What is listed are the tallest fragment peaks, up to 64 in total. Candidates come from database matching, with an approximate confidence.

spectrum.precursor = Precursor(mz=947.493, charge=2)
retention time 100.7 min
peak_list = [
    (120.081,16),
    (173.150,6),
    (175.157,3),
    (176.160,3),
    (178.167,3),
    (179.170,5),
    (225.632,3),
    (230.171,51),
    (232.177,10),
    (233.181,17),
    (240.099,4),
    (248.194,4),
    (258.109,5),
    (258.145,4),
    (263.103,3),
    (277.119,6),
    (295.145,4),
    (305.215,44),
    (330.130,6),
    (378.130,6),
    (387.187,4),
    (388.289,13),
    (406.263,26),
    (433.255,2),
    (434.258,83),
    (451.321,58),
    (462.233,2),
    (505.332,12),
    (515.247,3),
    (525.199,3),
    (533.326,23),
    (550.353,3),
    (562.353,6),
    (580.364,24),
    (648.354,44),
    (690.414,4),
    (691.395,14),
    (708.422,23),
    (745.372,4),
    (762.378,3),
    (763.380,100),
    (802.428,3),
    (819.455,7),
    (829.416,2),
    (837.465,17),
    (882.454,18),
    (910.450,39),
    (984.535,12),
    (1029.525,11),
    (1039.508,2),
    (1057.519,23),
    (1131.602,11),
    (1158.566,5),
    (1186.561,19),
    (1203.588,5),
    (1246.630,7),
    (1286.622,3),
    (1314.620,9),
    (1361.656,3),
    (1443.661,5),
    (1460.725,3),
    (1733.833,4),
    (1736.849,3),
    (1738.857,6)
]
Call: [TMTpro]-EVDDFFEQEK[TMTpro] (confidence 0.99)
Molecular formula: C73[13C]14H130N14[15N]4O28
Share of listed intensity explained: 81%
Bond coverage: 9 of 9
Fragment assignments: 120.081 is F immonium, 240.099 is int. EQ-H2O, 258.109 is int. EQ, 263.103 is int. DF, 277.119 is int. FE, 295.145 is int. FF, 305.215 is intact tag, 330.130 is int. VDD, 378.130 is int. DDF, 406.263 is a1+, 434.258 is b1+, 451.321 is y1+, 505.332 is a2+, 525.199 is int. DDFF, 533.326 is b2+, 562.353 is y2-H2O+, 580.364 is y2+, 648.354 is b3+, 690.414 is y3-H2O+, 691.395 is y3-NH3+, 708.422 is y3+, 745.372 is b4-H2O+, 763.380 is b4+, 819.455 is y4-H2O+, 837.465 is y4+, 882.454 is a5+, 910.450 is b5+, 984.535 is y5+, 1029.525 is a6+, 1039.508 is b6-H2O+, 1057.519 is b6+, 1131.602 is y6+, 1158.566 is a7+, 1186.561 is b7+, 1246.630 is y7+, 1286.622 is a8+, 1314.620 is b8+, 1361.656 is y8+, 1443.661 is b9+, 1460.725 is y9+

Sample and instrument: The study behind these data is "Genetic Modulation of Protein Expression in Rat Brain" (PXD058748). The sample is from Rattus norvegicus. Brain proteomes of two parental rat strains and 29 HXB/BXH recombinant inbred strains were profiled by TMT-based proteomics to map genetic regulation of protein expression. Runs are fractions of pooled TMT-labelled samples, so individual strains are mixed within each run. The sample: material: whole brain. Enzyme used for proteolysis: trypsin. Spectra from Orbitrap Fusion, fragmentation method HCD.